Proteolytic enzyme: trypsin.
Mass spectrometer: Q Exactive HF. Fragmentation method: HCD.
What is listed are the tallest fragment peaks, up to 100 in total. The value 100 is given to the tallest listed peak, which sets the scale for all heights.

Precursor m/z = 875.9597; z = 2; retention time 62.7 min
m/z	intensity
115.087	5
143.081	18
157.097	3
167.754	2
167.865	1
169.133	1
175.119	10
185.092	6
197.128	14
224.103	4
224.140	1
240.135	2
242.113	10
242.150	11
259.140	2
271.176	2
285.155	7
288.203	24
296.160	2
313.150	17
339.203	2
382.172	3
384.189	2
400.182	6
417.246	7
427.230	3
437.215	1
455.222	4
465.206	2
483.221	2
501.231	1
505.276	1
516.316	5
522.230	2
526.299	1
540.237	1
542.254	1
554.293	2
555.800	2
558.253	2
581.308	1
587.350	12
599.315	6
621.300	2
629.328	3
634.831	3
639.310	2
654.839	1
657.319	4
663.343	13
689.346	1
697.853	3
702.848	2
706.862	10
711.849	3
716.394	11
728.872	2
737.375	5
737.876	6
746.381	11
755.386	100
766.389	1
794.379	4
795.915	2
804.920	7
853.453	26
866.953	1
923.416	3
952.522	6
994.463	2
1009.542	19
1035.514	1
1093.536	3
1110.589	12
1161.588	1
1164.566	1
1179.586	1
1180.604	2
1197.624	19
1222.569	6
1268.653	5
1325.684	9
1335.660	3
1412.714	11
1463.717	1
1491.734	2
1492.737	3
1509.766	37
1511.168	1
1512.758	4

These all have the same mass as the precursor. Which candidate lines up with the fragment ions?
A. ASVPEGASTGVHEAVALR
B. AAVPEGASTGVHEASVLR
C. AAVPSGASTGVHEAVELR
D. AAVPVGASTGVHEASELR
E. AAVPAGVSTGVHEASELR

C, sequence AAVPSGASTGVHEAVELR. The b and y ions that match come to 5 for A, 12 for B, 30 for C, 13 for D and 12 for E.

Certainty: 0.99
Fragment annotation:
* 755.386 = y15^2
* 1509.766 = y15
* 853.453 = y7
* 288.203 = y2
* 1009.542 = y9
* 1197.624 = y11
* 143.081 = b2
* 313.150 = internal-PSGA
* 197.128 = internal-VP
* 663.343 = y13^2
* 1110.589 = y10
* 587.350 = y5
* 746.381 = y15-H2O^2
* 716.394 = y6
* 1412.714 = y14
* 242.150 = b3
* 242.113 = internal-PSG
* 706.862 = y14^2
* 175.119 = y1
* 1325.684 = y13
* 417.246 = y3
* 804.920 = y16^2
* 952.522 = y8
* 185.092 = internal-PS
* 400.182 = internal-PSGAS
* 599.315 = y11^2
* 1268.653 = y12
* 516.316 = y4
* 115.087 = a2
* 224.103 = internal-PSG-H2O
* 157.097 = internal-GV
* 634.831 = y12^2
* 697.853 = y14-H2O^2
* 1492.737 = y15-NH3
* 554.293 = b7
* 555.800 = y10^2
* 339.203 = b4
* 795.915 = y16-H2O^2
* 1180.604 = y11-NH3
* 271.176 = y2-NH3
* 224.140 = b3-H2O
* 505.276 = y9^2
* 169.133 = internal-VP-CO
* 1164.566 = b13
* 501.231 = internal-PSGAST
* 526.299 = a7
* 437.215 = internal-VHEA
* 866.953 = prec-H2O^2
* 1463.717 = b16
* 1035.514 = b12